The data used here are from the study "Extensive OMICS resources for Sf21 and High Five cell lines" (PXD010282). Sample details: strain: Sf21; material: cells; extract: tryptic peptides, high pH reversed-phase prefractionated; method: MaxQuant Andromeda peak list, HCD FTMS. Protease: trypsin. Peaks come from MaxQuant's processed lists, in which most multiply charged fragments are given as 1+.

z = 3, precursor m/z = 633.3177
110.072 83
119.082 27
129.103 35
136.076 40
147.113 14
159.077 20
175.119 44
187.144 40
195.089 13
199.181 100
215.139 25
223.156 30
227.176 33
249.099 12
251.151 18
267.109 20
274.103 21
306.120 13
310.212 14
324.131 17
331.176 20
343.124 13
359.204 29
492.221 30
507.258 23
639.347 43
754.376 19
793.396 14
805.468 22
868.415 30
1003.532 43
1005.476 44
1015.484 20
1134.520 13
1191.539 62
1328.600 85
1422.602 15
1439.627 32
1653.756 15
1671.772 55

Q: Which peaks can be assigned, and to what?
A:
y_1+: 175.119
y_5+: 639.347
y_6+: 754.376
y_7+: 868.415
y_8+: 1005.476
y_9+: 1134.520
y_10+: 1191.539
y_11+: 1328.600
y_14+: 1671.772
b_2+: 227.176
y_12-H2O+: 1439.627
y_14-H2O+: 1653.756
b_3-H2O+: 310.212
a_2+: 199.181
internal LT-CO: 187.144
internal HG: 195.089
internal LT: 215.139
internal EH-H2O: 249.099
internal EH: 267.109
internal EHG-H2O: 306.120
internal EHG: 324.131
immonium H: 110.072
immonium Y: 136.076

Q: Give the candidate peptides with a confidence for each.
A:
  LLTLEHGEHNDSTLYR: 0.99